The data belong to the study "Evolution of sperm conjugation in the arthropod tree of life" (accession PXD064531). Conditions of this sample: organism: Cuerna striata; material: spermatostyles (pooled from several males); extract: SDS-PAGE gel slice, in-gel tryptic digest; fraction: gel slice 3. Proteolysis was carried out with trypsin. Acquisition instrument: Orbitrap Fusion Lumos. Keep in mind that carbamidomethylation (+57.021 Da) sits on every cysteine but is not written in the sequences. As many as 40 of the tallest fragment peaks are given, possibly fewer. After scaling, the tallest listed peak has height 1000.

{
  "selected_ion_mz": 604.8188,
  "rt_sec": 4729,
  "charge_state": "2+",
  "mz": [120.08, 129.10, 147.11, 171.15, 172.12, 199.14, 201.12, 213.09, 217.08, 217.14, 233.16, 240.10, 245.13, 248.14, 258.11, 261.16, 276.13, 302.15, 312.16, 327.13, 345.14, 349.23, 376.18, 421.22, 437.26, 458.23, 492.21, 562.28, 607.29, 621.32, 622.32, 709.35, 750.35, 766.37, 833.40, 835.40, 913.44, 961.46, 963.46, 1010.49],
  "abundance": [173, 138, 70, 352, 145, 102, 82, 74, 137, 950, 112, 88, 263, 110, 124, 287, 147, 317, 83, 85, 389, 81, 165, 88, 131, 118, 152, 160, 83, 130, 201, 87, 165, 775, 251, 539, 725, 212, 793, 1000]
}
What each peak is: 120.08 Imm-F; 129.10 y1-H2O+; 147.11 y1+; 171.15 a2+; 199.14 b2+; 261.16 y2+; 302.15 int. PFG; 376.18 y3+; 458.23 y4-NH3+; 562.28 y5+; 709.35 y6+; 766.37 y7+; 913.44 y8+; 1010.49 y9+
Putative peptide: VVPFGFSVDNK
P(correct): 0.99
Other candidates: none found
Modified residues: none
Monoisotopic mass: 1207.6237 Da
Intensity explained: 44%
Cleavages seen: 8 of 10
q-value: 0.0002
From protein: Dynein regulatory complex protein 1/2 N-terminal domain-containing protein (g.22132, A0A1B6H2H7)
Precursor neutral mass: 1207.623 Da